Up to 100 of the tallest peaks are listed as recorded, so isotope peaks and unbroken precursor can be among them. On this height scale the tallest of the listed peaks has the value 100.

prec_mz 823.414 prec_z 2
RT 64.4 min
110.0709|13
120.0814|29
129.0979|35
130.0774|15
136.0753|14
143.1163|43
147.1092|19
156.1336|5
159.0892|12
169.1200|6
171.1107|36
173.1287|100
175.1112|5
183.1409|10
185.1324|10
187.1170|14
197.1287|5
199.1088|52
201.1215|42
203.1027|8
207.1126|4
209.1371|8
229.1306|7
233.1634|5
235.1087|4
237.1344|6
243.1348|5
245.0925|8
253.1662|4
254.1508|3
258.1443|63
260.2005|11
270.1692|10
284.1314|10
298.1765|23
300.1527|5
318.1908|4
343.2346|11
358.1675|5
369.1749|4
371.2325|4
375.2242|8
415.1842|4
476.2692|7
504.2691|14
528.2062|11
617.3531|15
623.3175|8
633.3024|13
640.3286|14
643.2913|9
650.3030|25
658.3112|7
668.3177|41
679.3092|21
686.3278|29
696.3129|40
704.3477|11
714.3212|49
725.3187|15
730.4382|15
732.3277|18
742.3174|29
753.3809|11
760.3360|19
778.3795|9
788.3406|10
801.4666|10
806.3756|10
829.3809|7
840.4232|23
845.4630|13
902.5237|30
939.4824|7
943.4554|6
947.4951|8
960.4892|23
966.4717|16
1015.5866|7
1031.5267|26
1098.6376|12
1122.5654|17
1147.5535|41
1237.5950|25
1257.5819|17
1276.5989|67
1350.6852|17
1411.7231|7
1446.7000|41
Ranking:
1. SIGIEDADDLLEDIK - 99%
Chemical formula: C70H116N16O29
Theoretical neutral mass: 1644.8094 Da
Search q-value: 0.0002
Peptide ends: one end was not made by the enzyme
Order not shown by the fragments: S1-I2, E5-D6, I14-K15
Peak labels:
| m/z | ion |
|---|---|
| 173.1287 | a2 |
| 201.1215 | b2 |
| 258.1443 | b3 |
| 260.2005 | y2 |
| 343.2346 | a4 |
| 371.2325 | b4 |
| 375.2242 | y3 |
| 415.1842 | internal GIED |
| 504.2691 | y4 |
| 617.3531 | y5 |
| 668.3177 | b7-H2O |
| 686.3278 | b7 |
| 730.4382 | y6 |
| 845.4630 | y7 |
| 943.4554 | y8-NH3 |
| 960.4892 | y8 |
| 1031.5267 | y9 |
| 1257.5819 | y11-H2O |

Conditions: Cleaved with trypsin.